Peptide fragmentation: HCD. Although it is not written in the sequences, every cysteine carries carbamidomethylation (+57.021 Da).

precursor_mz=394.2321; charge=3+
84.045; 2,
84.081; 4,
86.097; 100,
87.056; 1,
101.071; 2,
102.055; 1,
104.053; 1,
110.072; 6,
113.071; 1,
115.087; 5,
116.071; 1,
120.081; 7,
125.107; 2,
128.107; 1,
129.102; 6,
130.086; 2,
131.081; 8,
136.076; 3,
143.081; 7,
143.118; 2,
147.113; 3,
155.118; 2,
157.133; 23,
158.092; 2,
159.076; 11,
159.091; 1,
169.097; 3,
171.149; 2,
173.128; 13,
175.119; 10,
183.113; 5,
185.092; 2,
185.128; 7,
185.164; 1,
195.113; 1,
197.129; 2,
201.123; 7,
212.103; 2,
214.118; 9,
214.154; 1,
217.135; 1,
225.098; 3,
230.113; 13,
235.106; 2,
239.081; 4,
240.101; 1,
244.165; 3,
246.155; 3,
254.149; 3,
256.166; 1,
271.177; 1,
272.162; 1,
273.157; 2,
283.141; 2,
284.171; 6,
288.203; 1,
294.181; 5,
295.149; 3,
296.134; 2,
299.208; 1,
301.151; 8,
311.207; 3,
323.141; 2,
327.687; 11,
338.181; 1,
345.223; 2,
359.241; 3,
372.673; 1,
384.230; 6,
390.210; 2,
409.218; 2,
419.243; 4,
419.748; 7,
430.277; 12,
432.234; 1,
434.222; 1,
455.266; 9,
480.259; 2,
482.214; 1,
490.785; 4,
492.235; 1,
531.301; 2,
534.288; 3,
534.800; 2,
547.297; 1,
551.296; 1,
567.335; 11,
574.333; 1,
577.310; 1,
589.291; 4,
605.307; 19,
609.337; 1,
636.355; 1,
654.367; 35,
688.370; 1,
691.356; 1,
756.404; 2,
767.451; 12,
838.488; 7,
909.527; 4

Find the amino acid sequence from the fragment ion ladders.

At charge 3+, a precursor m/z of 394.2321 gives a neutral mass of 1179.674 Da.

y ladder (C-terminus first), start = water + proton (19.018):
y1 175.119: +156.101 = R
y2 246.155: +71.036 = A
y3 359.241: +113.086 = L/I
y4 430.277: +71.036 = A
y5 567.335: +137.058 = H
y6 654.367: +87.032 = S
y7 767.451: +113.084 = L/I
y8 838.488: +71.037 = A
y9 909.527: +71.039 = A
Gap from the last y ion to MH+: 271.15 = an unresolved gap

b series, N-terminal residue first, counted from a proton (1.007):
b2 201.123: +200.116 = a gap, perhaps L/I + S, or T + V
b3 272.162: +71.039 = A

What the steps support is <gap 200.116>AAALSHALAR; they leave the rest open. L stands for leucine or isoleucine, which have the same mass.

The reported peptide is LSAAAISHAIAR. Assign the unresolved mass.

The gap of 200.116 is LS, calculated 200.116.
Peptide mass: 1179.672 Da (calculated).

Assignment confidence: very high
Peak labels:
mz,ion
86.097,imm L/I
654.367,y6
157.133,AI-CO internal
230.113,SAA internal
173.128,a2
430.277,y4
767.451,y7
567.335,y5
327.687,y6^2
159.076,SA internal
175.119,y1
214.118,AAA internal
455.266,y9^2
301.151,SAAA internal
131.081,SA-CO internal
419.748,y8^2
838.488,y8
201.123,b2
185.128,AI internal
143.081,AA internal
284.171,y5^2
110.072,imm H
384.230,y7^2
115.087,AA-CO internal
183.113,b2-H2O
490.785,y10^2
909.527,y9
225.098,SH internal
359.241,y3
254.149,b3-H2O
244.165,a3
246.155,y2
212.103,SAA-H2O internal
296.134,SHA internal
409.218,AISH internal
158.092,y1-NH3
636.355,y6-H2O
256.166,AAI internal
338.181,ISH internal
272.162,b3